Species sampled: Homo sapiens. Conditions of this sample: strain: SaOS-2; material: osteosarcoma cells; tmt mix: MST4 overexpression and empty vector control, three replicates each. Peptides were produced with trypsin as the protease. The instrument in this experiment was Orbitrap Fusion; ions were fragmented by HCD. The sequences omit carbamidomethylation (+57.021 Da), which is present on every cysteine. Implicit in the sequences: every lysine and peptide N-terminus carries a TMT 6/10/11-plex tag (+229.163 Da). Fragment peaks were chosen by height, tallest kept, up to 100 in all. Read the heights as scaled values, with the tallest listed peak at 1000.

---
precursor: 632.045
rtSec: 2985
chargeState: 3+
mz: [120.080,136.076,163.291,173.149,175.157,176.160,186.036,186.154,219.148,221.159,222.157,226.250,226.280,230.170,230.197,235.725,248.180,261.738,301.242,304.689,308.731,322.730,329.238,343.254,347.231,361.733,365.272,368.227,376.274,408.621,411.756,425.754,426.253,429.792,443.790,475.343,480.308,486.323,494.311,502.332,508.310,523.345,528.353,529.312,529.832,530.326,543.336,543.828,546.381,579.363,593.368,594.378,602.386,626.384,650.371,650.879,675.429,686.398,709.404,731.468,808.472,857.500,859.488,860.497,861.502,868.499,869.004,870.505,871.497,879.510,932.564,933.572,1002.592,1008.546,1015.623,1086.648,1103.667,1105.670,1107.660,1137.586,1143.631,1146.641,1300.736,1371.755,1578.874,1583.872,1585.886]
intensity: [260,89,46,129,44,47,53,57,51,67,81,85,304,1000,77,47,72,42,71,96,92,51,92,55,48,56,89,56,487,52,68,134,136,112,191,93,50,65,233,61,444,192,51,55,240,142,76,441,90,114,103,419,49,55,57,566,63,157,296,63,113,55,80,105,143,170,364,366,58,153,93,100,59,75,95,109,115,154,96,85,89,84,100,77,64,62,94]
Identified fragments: 376.274 -> y1 +K | 523.345 -> y2 +F | 594.378 -> y3 +A | 709.404 -> y4 +N(deam) | 808.472 -> y5 +V | 879.510 -> y6 +A | 1008.546 -> y7 +E | 1137.586 -> y8 +E | 322.730 -> b2^2+ +GK | 443.790 -> b4^2+ +IE | 1015.623 -> b5 +E | 508.310 -> b5^2+ | 1086.648 -> b6 +A | 543.828 -> b6^2+ | 593.368 -> b7^2+ +V | 1300.736 -> b8 +N(deam) | 650.879 -> b8^2+ | 1371.755 -> b9 +A | 686.398 -> b9^2+ | 120.080 -> imm F | 230.170 -> intact tag
Putative IDs: {"GKIEEAVN(deam)AFK": "99%"}
Elemental formula: C78[13C]12H147N16[15N]3O24; Theoretical neutral mass: 1893.1180 Da; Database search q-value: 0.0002; Protein: Aspartyl/asparaginyl beta-hydroxylase (ASPH, Q12797); Residues: 355-365; Residues whose order the peaks leave open: G1-K2